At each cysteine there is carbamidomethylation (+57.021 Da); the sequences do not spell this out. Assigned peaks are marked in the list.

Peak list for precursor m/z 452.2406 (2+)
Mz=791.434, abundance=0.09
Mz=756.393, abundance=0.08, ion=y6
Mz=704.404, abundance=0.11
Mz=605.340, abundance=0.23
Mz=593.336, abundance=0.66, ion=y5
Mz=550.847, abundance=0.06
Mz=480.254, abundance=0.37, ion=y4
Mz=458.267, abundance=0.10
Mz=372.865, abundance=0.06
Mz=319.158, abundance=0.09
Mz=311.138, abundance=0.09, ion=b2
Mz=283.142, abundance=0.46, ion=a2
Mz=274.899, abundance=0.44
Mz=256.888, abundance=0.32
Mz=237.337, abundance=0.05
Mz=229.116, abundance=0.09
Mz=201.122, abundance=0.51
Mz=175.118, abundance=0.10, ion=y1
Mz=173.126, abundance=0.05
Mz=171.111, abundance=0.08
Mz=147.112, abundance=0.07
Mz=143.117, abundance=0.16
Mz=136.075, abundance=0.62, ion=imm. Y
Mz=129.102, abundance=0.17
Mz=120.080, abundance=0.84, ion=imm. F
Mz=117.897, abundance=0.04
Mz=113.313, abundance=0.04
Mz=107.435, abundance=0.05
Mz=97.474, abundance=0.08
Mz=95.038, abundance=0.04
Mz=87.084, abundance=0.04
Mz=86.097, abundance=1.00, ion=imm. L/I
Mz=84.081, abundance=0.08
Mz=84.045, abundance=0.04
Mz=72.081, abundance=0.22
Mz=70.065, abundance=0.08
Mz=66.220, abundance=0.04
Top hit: FYIFTGR
Match confidence: 0.90
Share of listed intensity explained: 55%
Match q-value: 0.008
Precursor neutral mass: 902.467 Da

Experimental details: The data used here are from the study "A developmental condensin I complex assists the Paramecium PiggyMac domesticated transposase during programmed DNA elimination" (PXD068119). Sample from Paramecium tetraurelia. Digestion enzyme: trypsin. Measurements were performed with timsTOF Pro 2 as the instrument.